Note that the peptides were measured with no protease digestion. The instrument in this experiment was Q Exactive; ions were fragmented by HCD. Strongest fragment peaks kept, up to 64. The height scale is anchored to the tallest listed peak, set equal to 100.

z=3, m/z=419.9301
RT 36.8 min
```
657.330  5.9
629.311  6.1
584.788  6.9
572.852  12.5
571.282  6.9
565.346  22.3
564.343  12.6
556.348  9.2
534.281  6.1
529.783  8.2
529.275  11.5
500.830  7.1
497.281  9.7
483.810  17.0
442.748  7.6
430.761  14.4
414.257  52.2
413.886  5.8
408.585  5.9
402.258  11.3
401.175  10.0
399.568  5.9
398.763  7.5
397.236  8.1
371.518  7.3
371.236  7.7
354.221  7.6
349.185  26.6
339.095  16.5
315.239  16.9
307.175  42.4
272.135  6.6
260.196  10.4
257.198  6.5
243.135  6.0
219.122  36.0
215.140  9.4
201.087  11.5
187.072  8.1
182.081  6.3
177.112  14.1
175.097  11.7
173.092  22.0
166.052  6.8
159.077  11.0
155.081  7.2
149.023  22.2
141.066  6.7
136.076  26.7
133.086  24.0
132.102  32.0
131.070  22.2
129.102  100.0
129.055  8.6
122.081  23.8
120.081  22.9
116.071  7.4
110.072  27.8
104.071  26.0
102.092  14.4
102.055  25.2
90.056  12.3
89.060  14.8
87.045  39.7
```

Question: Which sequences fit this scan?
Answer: {"KEIEELKKKL": 0.99}

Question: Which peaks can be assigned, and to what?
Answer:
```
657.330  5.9 ?
629.311  6.1 b5
584.788  6.9 ?
572.852  12.5 ?
571.282  6.9 ?
565.346  22.3 y9++
564.343  12.6 ?
556.348  9.2 y9-H2O++
534.281  6.1 ?
529.783  8.2 ?
529.275  11.5 ?
500.830  7.1 y8++
497.281  9.7 ?
483.810  17.0 ?
442.748  7.6 ?
430.761  14.4 ?
414.257  52.2 prec-NH3+++
413.886  5.8 ?
408.585  5.9 ?
402.258  11.3 ?
401.175  10.0 ?
399.568  5.9 ?
398.763  7.5 ?
397.236  8.1 ?
371.518  7.3 ?
371.236  7.7 b3
354.221  7.6 ?
349.185  26.6 ?
339.095  16.5 ?
315.239  16.9 y5++
307.175  42.4 ?
272.135  6.6 ?
260.196  10.4 y2
257.198  6.5 ?
243.135  6.0 ?
219.122  36.0 ?
215.140  9.4 ?
201.087  11.5 ?
187.072  8.1 ?
182.081  6.3 ?
177.112  14.1 b3-H2O++
175.097  11.7 ?
173.092  22.0 ?
166.052  6.8 ?
159.077  11.0 ?
155.081  7.2 ?
149.023  22.2 ?
141.066  6.7 ?
136.076  26.7 ?
133.086  24.0 ?
132.102  32.0 y1
131.070  22.2 ?
129.102  100.0 ?
129.055  8.6 ?
122.081  23.8 ?
120.081  22.9 ?
116.071  7.4 ?
110.072  27.8 ?
104.071  26.0 ?
102.092  14.4 ?
102.055  25.2 imm. E
90.056  12.3 ?
89.060  14.8 ?
87.045  39.7 ?
```